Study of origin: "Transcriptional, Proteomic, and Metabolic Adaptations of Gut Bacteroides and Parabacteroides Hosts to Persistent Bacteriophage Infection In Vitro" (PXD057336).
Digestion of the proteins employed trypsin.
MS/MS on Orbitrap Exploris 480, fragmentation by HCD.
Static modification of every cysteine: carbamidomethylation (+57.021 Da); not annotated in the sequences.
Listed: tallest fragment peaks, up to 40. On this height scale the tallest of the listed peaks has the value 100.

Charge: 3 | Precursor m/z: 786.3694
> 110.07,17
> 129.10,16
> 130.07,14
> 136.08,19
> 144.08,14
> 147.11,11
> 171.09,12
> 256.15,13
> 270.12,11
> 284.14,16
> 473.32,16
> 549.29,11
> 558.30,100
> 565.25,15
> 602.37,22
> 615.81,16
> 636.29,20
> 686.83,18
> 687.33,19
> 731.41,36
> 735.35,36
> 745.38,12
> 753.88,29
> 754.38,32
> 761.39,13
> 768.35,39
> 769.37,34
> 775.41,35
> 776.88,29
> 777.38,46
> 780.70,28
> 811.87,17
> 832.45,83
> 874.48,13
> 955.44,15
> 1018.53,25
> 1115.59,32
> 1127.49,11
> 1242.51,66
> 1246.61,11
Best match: ANQNHAVGYGDDPWTEEAVRK
Confidence in the match: 0.99
PTMs: none
Theoretical neutral mass: 2356.0832 Da
Mass error: +1.3 ppm
Intensity explained: 63%
Bonds covered: 12 of 20
Neutral mass: 2356.086 Da
Order taken from the database: A1-H5, G8-Y9, G10-D11, A18-R20
Assignments: 110.07 (Imm-H), 129.10 (y1-H2O), 136.08 (Imm-Y), 147.11 (y1), 256.15 (internal PW-CO), 284.14 (internal PW), 473.32 (y4), 549.29 (y9-H2O++), 558.30 (y9++), 565.25 (b5), 602.37 (y5), 615.81 (y10++), 636.29 (b6), 731.41 (y6), 735.35 (b7), 780.70 (precursor-NH3+++), 811.87 (y14++), 832.45 (y7), 955.44 (b9), 1018.53 (y8), 1115.59 (y9), 1127.49 (b11), 1242.51 (b12)